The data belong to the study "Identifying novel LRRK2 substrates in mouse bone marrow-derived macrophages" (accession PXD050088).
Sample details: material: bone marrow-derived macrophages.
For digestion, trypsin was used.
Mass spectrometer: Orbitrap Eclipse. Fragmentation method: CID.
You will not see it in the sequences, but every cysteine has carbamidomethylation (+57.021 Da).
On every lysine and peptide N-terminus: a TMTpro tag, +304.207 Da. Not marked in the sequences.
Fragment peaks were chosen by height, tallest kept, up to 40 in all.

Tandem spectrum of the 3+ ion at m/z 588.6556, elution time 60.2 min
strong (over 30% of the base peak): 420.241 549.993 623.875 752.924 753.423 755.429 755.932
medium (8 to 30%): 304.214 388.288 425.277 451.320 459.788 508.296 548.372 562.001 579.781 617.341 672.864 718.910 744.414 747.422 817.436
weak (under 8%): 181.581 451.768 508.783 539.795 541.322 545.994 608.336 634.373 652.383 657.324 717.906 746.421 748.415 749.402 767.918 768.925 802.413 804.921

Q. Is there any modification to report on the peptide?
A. Yes, namely phosphorylation on S5.

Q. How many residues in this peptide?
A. 9 amino acid residues.

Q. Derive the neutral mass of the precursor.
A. Neutral mass: 1762.945 Da; formula: (m/z − 1.00728) × 3.

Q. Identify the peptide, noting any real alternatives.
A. DLTNS[Phospho]LERK
Conf.: 99%

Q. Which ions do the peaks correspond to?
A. y1 at 451.320, y2(2+) at 304.214, y4(2+) at 425.277, y8(2+) at 672.864, b1 at 420.241, b3 at 634.373, b4 at 748.415, b8(2+) at 657.324, y5-H3PO4(2+) at 459.788, y8-H3PO4(2+) at 623.875, b5-H3PO4 at 817.436, b8-H3PO4(2+) at 608.336

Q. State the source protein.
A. TNFAIP3 interacting protein 3 (Tnip3, A0A1D5RMN0), residues 94 to 102.

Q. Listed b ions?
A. b1, b3, b4 and b8.